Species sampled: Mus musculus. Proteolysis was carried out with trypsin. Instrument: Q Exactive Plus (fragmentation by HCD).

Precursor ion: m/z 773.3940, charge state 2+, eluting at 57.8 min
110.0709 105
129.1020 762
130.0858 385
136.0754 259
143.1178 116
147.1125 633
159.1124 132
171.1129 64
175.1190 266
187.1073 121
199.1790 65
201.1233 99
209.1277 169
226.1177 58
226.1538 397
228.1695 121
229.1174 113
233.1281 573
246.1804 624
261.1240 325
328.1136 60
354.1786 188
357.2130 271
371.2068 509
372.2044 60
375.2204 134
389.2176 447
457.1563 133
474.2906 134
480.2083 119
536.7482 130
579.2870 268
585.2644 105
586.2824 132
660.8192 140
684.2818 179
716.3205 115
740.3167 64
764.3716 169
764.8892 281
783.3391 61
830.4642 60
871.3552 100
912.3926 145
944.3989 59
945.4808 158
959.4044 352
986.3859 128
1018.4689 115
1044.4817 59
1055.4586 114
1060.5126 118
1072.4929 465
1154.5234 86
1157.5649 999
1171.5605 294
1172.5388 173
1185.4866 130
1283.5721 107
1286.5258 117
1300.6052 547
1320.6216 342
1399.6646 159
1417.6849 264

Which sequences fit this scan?
KPYPDDENLVEVK
Probability: 99%

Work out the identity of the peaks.
129.1020 (y(1)-H2O), 130.0858 (y(1)-NH3), 136.0754 (Y immonium), 147.1125 (y(1)), 201.1233 (int(VE-CO)), 209.1277 (b(2)-NH3), 226.1538 (b(2)), 228.1695 (y(2)-H2O), 229.1174 (int(VE)), 233.1281 (int(PY-CO)), 246.1804 (y(2)), 261.1240 (int(PY)), 328.1136 (int(PDD)), 357.2130 (y(3)-H2O), 371.2068 (b(3)-H2O), 375.2204 (y(3)), 389.2176 (b(3)), 457.1563 (int(PDDE)), 474.2906 (y(4)), 480.2083 (b(8)(2+)), 536.7482 (b(9)(2+)), 579.2870 (y(10)(2+)), 586.2824 (b(10)(2+)), 660.8192 (y(11)(2+)), 684.2818 (int(PDDENL)), 716.3205 (b(6)), 830.4642 (y(7)), 945.4808 (y(8)), 959.4044 (b(8)), 1055.4586 (b(9)-NH3), 1060.5126 (y(9)), 1072.4929 (b(9)), 1154.5234 (b(10)-NH3), 1157.5649 (y(10)), 1171.5605 (b(10)), 1283.5721 (b(11)-NH3), 1300.6052 (b(11)), 1320.6216 (y(11)), 1399.6646 (b(12)), 1417.6849 (y(12))

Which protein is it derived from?
Puromycin-sensitive aminopeptidase (Npepps, Q11011), residues 223 to 235.